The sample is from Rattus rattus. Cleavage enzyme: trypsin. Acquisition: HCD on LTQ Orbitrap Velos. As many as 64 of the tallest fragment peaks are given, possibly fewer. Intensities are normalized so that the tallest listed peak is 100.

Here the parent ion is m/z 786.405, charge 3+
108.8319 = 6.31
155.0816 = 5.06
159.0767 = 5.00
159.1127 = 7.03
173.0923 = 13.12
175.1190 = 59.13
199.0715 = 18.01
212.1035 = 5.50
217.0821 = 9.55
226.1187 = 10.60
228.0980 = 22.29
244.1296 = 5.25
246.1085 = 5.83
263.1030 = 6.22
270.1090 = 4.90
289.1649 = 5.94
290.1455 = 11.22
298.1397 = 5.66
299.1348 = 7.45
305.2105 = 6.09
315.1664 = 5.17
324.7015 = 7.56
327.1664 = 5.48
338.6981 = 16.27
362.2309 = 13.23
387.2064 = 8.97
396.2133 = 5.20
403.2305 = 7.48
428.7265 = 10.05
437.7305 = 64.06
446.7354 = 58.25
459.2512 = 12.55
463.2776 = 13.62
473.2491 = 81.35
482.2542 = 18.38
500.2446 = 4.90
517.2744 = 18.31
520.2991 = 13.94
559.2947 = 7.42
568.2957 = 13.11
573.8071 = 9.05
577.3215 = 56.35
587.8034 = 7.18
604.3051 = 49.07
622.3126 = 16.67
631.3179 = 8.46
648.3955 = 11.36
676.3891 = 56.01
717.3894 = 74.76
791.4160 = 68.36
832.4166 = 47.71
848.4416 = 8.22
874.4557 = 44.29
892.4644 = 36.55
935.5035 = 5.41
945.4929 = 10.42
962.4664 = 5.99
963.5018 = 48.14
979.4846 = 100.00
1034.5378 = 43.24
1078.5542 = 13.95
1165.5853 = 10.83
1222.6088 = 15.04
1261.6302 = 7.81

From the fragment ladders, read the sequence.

Since the precursor at m/z 786.405 has charge 3+, its neutral mass is 2356.193 Da.

Reading the y ions from the C-terminus, with water plus a proton (19.018) as the start:
y1 175.1190: +156.1012 = R
y2 290.1455: +115.0265 = D
y3 403.2305: +113.0850 = L/I
y4 517.2744: +114.0439 = N
y5 604.3051: +87.0307 = S
y6 717.3894: +113.0843 = L/I
y7 832.4166: +115.0272 = D
y8 979.4846: +147.0680 = F
y9 1078.5542: +99.0696 = V
y10 1165.5853: +87.0311 = S
y11 1222.6088: +57.0235 = G
Subtract the last y ion from the whole peptide (MH+): 1134.59 = a stretch of undetermined residues

b ladder, read from the N-terminal end, beginning with a proton (1.007):
b1 362.2309: +361.2236 = G with the terminal +304.21
b2 463.2776: +101.0467 = T
b3 520.2991: +57.0215 = G
b4 577.3215: +57.0224 = G
b5 676.3891: +99.0676 = V
b6 791.4160: +115.0269 = D
b7 892.4644: +101.0484 = T
b8 963.5018: +71.0374 = A
b9 1034.5378: +71.0360 = A

From b 1034.5378, y 1222.6088 and the neutral mass: 101.06 = T

We match the spectrum to (itraq8)-GTGGVDTAATGSVFDISNLDR, calculated mass 2356.181 Da. The ladders do not distinguish L from I.

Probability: 90%
Peak annotations: y8 at 979.4846; y6 at 717.3894; b6 at 791.4160; y1 at 175.1190; b4 at 577.3215; b5 at 676.3891; y5 at 604.3051; b8 at 963.5018; y7 at 832.4166; b7-H2O at 874.4557; b9 at 1034.5378; b7 at 892.4644; internal-TGS-H2O at 228.0980; y4 at 517.2744; internal-DT-H2O at 199.0715; y11 at 1222.6088; y9 at 1078.5542; b3 at 520.2991; b2 at 463.2776; b1 at 362.2309; internal-TA at 173.0923; a5 at 648.3955; y2 at 290.1455; y10 at 1165.5853; internal-TAA-H2O at 226.1187; b8-H2O at 945.4929; internal-DT at 217.0821; b12-H2O at 1261.6302; y3 at 403.2305; internal-FD at 263.1030; tag ion at 305.2105; y8-NH3 at 962.4664; internal-TGS at 246.1085; a8 at 935.5035; internal-TAA at 244.1296; internal-ISN at 315.1664; internal-TA-H2O at 155.0816; internal-TG at 159.0767; y4-NH3 at 500.2446